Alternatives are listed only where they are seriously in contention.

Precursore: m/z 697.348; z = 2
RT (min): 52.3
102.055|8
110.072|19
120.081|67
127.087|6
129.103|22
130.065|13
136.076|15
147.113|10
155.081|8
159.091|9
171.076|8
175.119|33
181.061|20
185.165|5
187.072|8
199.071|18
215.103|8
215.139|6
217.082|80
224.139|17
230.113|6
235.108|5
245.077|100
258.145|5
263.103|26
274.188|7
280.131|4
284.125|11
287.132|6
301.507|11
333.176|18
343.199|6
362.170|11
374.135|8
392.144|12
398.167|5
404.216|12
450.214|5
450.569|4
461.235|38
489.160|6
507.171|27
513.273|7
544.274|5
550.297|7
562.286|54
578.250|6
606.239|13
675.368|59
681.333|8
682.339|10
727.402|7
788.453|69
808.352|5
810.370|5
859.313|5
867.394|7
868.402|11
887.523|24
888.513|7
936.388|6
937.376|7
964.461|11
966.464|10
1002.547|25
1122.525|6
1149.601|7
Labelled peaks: 147.113 [y_1 +K]; 333.176 [y_3 +GE]; 404.216 [y_4 +A]; 461.235 [y_5 +G]; 562.286 [y_6 +T]; 675.368 [y_7 +L]; 788.453 [y_8 +I]; 887.523 [y_9 +V]; 1002.547 [y_10 +D]; 1149.601 [y_11 +F]; 245.077 [b_2 +DE]; 392.144 [b_3 +F]; 507.171 [b_4 +D]; 606.239 [b_5 +V]; 129.103 [y_1-H2O]; 258.145 [y_2-H2O]; 544.274 [y_6-H2O]; 374.135 [b_3-H2O]; 489.160 [b_4-H2O]; 217.082 [a_2]; 578.250 [a_5]; 187.072 [int GE]; 215.103 [int DV]; 215.139 [int LT]; 230.113 [int TGA]; 235.108 [int FD-CO]; 263.103 [int FD]; 343.199 [int LTGA]; 362.170 [int FDV]; 102.055 [immonium E]; 120.081 [immonium F]
Likeliest peptide: DEFDVILTGAGEK
Confidence: 99%
Alternative assignments: none
Chemical formula: C61H96N14O23
Matched intensity: 68%
Cleavages seen: 10 of 12
Protein match: Large ribosomal subunit protein bL12 (rplL, A0ABY6I9Y2)
Position in protein: 59-71
Taxon: Streptomyces peucetius
Observed mass: 1392.681 Da
Peptide ends: one end was not made by the enzyme

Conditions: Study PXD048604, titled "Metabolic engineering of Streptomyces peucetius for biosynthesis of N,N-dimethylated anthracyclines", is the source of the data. Species sampled: Streptomyces peucetius subsp. caesius. Cleaved with trypsin. Recorded with HCD fragmentation (instrument: Q Exactive HF).